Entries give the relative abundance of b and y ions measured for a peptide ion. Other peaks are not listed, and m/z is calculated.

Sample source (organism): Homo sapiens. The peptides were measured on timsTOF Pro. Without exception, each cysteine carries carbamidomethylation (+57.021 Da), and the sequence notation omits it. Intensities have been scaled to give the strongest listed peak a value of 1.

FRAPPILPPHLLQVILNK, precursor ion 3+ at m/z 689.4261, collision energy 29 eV
374.240:0.629 <y3>;
620.372:0.466 <b11^2>;
636.395:1.000 <y11^2>;
682.404:0.172 <b6>;
795.488:0.561 <b7>;
1174.731:0.561 <y10>

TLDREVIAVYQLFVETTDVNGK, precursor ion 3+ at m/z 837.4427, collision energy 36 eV
318.177:0.564 <y3>;
330.166:0.274 <b3>;
414.235:0.169 <b7^2>;
417.246:0.266 <y4>;
449.753:0.911 <b8^2>;
499.287:0.718 <b9^2>;
532.273:0.492 <y5>;
555.277:0.508 <y10^2>;
580.819:0.073 <b10^2>;
611.819:0.194 <y11^2>;
615.310:0.355 <b5>;
633.320:0.210 <y6>;
644.848:0.363 <b11^2>;
675.849:0.589 <y12^2>;
701.390:0.339 <b12^2>;
714.378:0.177 <b6>;
734.368:0.645 <y7>;
774.925:0.541 <b13^2>;
824.459:0.548 <b14^2>;
827.462:0.250 <b7>;
863.411:0.750 <y8>;
898.499:0.387 <b8>;
939.504:0.323 <b16^2>;
948.509:0.419 <y17^2>;
962.479:0.564 <y9>;
997.568:1.000 <b9>;
1047.541:0.234 <b18^2>;
1109.547:0.831 <y10>;
1160.631:0.379 <b10>;
1222.631:0.347 <y11>;
1288.690:0.444 <b11>;
1401.774:0.306 <b12>;
1513.753:0.258 <y13>;
1548.842:0.073 <b13>

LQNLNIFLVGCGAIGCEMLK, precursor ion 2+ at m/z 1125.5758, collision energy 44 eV
356.193:0.763 <b3>;
469.277:0.932 <b4>;
520.280:0.729 <y4>;
583.320:0.729 <b5>;
680.311:0.559 <y5>;
696.404:0.678 <b6>;
737.332:1.000 <y6>;
843.472:0.153 <b7>;
850.416:0.813 <y7>;
956.556:0.475 <b8>;
978.475:0.746 <y9>;
1055.625:0.186 <b9>;
1112.646:0.305 <b10>;
1195.527:0.983 <y11>;
1294.595:0.712 <y12>;
1329.698:0.712 <b12>;
1407.679:0.186 <y13>;
1513.820:0.305 <b14>;
1554.748:0.763 <y14>

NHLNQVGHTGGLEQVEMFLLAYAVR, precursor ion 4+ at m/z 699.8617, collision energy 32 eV
508.288:0.649 <y4>;
558.271:0.520 <b11^2>;
579.325:0.896 <y5>;
614.813:0.636 <b12^2>;
679.334:0.338 <b13^2>;
692.409:1.000 <y6>;
743.363:0.351 <b14^2>;
805.493:0.117 <y7>;
857.419:0.364 <b16^2>;
922.939:0.701 <b17^2>;
996.473:0.571 <b18^2>;
1083.602:0.130 <y9>;
1212.645:0.416 <y10>

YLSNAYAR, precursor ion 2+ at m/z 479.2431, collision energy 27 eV
246.156:0.063 <y2>;
277.155:0.097 <b2>;
364.187:0.086 <b3>;
409.219:0.194 <y3>;
480.257:0.159 <y4>;
549.267:0.066 <b5>;
594.299:0.281 <y5>;
681.331:1.000 <y6>;
794.416:0.262 <y7>

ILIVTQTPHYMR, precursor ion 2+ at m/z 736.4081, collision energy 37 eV
227.175:0.302 <b2>;
306.159:0.052 <y2>;
340.259:1.000 <b3>;
439.328:0.113 <b4>;
469.223:0.042 <y3>;
540.376:0.278 <b5>;
668.434:0.165 <b6>;
703.334:0.401 <y5>;
804.382:0.212 <y6>;
932.441:0.156 <y7>;
1003.594:0.090 <b9>;
1033.488:0.316 <y8>;
1132.557:0.269 <y9>;
1245.641:0.316 <y10>

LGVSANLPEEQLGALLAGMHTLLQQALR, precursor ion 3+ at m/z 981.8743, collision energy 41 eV
270.181:0.329 <b3>;
428.250:0.235 <b5>;
542.293:0.494 <b6>;
615.357:0.694 <y5>;
655.377:0.788 <b7>;
728.441:0.424 <y6>;
818.472:0.529 <y15^2>;
846.983:0.765 <y16^2>;
881.473:0.506 <b9>;
967.554:0.212 <y18^2>;
1010.515:1.000 <b10>;
1079.632:0.670 <y9>;
1096.596:0.612 <y20^2>;
1145.123:0.882 <y21^2>;
1201.665:0.435 <y22^2>;
1258.686:0.224 <y23^2>;
1294.205:0.259 <y24^2>;
1338.731:0.400 <y12>;
1415.766:0.282 <y27^2>;
1492.801:0.106 <b15>;
1605.885:0.235 <b16>

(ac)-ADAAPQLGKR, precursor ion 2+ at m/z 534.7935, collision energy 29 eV
229.082:0.365 <b2>;
300.119:0.794 <b3>;
360.235:0.561 <y3>;
371.156:0.991 <b4>;
468.209:0.766 <b5>;
473.319:0.374 <y4>;
601.378:0.458 <y5>;
698.431:0.953 <y6>;
769.468:1.000 <y7>;
840.505:0.196 <y8>;
955.532:0.178 <y9>

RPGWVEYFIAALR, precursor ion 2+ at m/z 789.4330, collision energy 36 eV
359.240:0.766 <y3>;
543.361:0.383 <y5>;
725.373:1.000 <b6>;
888.436:0.830 <b7>;
1148.589:0.213 <b9>;
1219.626:0.277 <b10>;
1290.663:0.873 <b11>;
1403.747:0.213 <b12>;
1421.758:0.724 <y12>

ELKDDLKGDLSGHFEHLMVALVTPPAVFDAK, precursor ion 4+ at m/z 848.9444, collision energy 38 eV
218.150:0.874 <y2>;
374.205:0.428 <y7^2>;
422.732:1.000 <y8^2>;
473.256:0.193 <y9^2>;
480.245:0.445 <y4>;
486.256:0.202 <b4>;
579.314:0.529 <y5>;
579.332:0.185 <y11^2>;
601.283:0.386 <b5>;
607.817:0.412 <b11^2>;
636.328:0.672 <b12^2>;
650.351:0.630 <y6>;
714.367:0.454 <b6>;
747.404:0.328 <y7>;
844.456:0.798 <y8>;
911.442:0.748 <b16^2>;
945.504:0.824 <y9>;
967.984:0.504 <b17^2>;
1033.504:0.437 <b18^2>;
1044.572:0.353 <y10>;
1083.038:0.546 <b19^2>;
1118.557:0.302 <b20^2>;
1127.594:0.076 <b10>;
1133.588:0.210 <y21^2>;
1157.656:0.092 <y11>;
1175.099:0.622 <b21^2>;
1224.633:0.395 <b22^2>;
1228.694:0.445 <y12>;
1275.157:0.420 <b23^2>;
1276.154:0.269 <y24^2>;
1327.762:0.168 <y13>;
1458.802:0.177 <y14>

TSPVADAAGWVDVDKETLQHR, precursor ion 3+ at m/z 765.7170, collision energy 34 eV
286.140:0.423 <b3>;
312.178:0.183 <y2>;
385.208:0.558 <b4>;
456.245:0.365 <b5>;
456.257:0.654 <y7^2>;
553.320:0.385 <y4>;
563.304:0.183 <y9^2>;
571.272:0.356 <b6>;
620.818:0.923 <y10^2>;
654.368:0.269 <y5>;
670.352:0.731 <y11^2>;
713.346:0.327 <b8>;
763.392:0.452 <y12^2>;
783.411:0.442 <y6>;
791.902:0.365 <y13^2>;
827.421:0.087 <y14^2>;
862.939:0.404 <y15^2>;
911.506:0.087 <y7>;
920.453:0.981 <y16^2>;
955.971:0.673 <y17^2>;
956.447:0.481 <b10>;
1005.506:0.856 <y18^2>;
1026.533:0.317 <y8>;
1054.032:1.000 <y19^2>;
1055.516:0.635 <b11>;
1125.601:0.212 <y9>;
1240.628:0.298 <y10>;
1339.696:0.317 <y11>;
1653.834:0.221 <y14>

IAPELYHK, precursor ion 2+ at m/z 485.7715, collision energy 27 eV
284.172:0.437 <y2>;
411.224:0.919 <b4>;
447.235:0.896 <y3>;
560.319:0.874 <y4>;
689.362:0.701 <y5>;
786.414:1.000 <y6>;
857.452:0.942 <y7>

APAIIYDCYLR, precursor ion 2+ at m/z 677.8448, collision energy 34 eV
353.218:1.000 <b4>;
611.297:0.550 <y4>;
629.366:0.450 <b6>;
889.387:0.600 <y6>;
1002.471:0.650 <y7>;
1115.555:0.550 <y8>;
1186.593:0.875 <y9>